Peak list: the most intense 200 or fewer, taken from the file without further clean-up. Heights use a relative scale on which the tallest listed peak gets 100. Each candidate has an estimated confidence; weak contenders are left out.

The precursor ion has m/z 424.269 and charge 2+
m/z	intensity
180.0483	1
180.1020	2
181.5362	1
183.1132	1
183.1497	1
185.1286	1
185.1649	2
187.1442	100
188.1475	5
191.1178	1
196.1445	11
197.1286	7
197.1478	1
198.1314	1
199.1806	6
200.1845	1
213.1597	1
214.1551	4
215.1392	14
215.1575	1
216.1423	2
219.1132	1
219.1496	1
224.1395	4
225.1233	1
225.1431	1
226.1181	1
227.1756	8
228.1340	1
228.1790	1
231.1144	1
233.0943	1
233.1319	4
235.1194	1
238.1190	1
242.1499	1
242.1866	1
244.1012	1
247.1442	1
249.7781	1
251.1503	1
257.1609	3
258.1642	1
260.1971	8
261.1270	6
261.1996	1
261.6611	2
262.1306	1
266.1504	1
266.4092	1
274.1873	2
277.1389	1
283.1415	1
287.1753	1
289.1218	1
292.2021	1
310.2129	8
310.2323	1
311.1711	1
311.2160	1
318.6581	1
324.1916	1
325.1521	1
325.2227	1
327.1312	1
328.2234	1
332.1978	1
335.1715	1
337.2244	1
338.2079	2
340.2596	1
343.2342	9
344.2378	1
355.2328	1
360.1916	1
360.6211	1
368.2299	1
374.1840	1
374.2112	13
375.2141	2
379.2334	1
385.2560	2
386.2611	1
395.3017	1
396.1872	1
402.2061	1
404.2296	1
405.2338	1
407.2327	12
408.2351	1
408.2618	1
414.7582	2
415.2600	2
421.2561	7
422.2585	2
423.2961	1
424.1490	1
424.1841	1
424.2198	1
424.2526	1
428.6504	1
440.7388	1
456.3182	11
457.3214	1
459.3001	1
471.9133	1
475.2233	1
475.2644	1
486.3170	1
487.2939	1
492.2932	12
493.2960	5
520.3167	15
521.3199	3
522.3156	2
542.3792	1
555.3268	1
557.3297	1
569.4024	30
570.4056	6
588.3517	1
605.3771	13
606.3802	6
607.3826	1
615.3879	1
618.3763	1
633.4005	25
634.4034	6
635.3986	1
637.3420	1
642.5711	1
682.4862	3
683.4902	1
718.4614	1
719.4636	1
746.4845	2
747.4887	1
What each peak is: a2 at 187.1442, a2 iso1 at 188.1475, b2-H2O at 197.1286, b2-H2O iso1 at 198.1314, int(LL-CO) at 199.1806, int(LL-CO) iso1 at 200.1845, b2 at 215.1392, b2 iso1 at 216.1423, int(LL) at 227.1756, int(LL) iso1 at 228.1790, int(LM[+15.9949]-CO) at 233.1319, y2-H2O at 242.1866, y2 at 260.1971, int(LM[+15.9949]) at 261.1270, y2 iso1 at 261.1996, int(LM[+15.9949]) iso1 at 262.1306, b3-H2O at 310.2129, b3-H2O iso1 at 311.2160, b3 at 328.2234, int(LLL) at 340.2596, y3-CH4SO at 343.2342, y3-CH4SO iso1 at 344.2378, int(LLM[+15.9949]) at 374.2112, int(LLM[+15.9949]) iso1 at 375.2141, y3 at 407.2327, y3 iso1 at 408.2351, y4-CH4SO at 456.3182, y4-CH4SO iso1 at 457.3214, int(LLLM[+15.9949]) at 487.2939, y4 at 520.3167, y4 iso1 at 521.3199, y5-CH4SO at 569.4024, y5-CH4SO iso1 at 570.4056, y5 at 633.4005, y5 iso1 at 634.4034, y6-CH4SO at 682.4862, y6-CH4SO iso1 at 683.4902, y6 at 746.4845, y6 iso1 at 747.4887
Putative IDs:
1) TLLLM[+15.9949]IK 99%
Molecular formula: C39H74N8O10S
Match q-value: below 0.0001
Protein: Glutamine synthetase (glnA, Q8KCK4)
Observed mass: 846.523 Da
Residues whose order the peaks leave open: I6-K7

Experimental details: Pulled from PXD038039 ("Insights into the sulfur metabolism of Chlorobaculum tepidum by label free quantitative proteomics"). The sample is from Chlorobaculum tepidum TLS. The sample: material: whole cell lysate; time: 20 hours post incubation. Digestion enzyme: trypsin. Fragmentation was carried out by HCD.